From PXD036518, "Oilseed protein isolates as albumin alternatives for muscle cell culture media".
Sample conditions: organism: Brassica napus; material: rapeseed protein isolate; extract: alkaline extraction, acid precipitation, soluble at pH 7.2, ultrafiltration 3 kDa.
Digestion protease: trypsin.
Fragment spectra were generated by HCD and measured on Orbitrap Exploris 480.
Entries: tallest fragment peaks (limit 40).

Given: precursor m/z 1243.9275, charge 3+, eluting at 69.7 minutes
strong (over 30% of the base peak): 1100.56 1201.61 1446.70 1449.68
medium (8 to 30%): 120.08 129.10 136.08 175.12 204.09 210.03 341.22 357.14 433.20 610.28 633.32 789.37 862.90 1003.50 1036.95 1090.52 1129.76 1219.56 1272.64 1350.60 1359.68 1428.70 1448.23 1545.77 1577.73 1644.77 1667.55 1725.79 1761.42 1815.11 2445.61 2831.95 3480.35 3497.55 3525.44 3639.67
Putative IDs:
1. LAEQAERYEEMVQFMESLVSSATPAGELTVEER: 99%
PTMs: none
Elemental formula: C159H253N41O58S2
Theoretical neutral mass: 3728.7550 Da
Mass error: +1.5 ppm
Backbone bonds with an ion: 17 of 32
Measured neutral mass: 3728.761 Da
Residues whose order the peaks leave open: L1-Q4, A5-E9, M15-L18, A25-L28, T29-V30
Ions assigned: y10 (1100.56) | y14 (1446.70) | y11 (1201.61) | b12 (1449.68) | b13^2 (789.37) | y12 (1272.64) | y13 (1359.68) | b13 (1577.73) | y15 (1545.77) | immonium F (120.08) | b14^2 (862.90) | b11 (1350.60) | b10^2 (610.28) | y3 (433.20) | y1 (175.12) | b10 (1219.56) | y9 (1003.50) | b9 (1090.52) | immonium Y (136.08) | y14-H2O (1428.70) | y5 (633.32) | y29^2 (1644.77)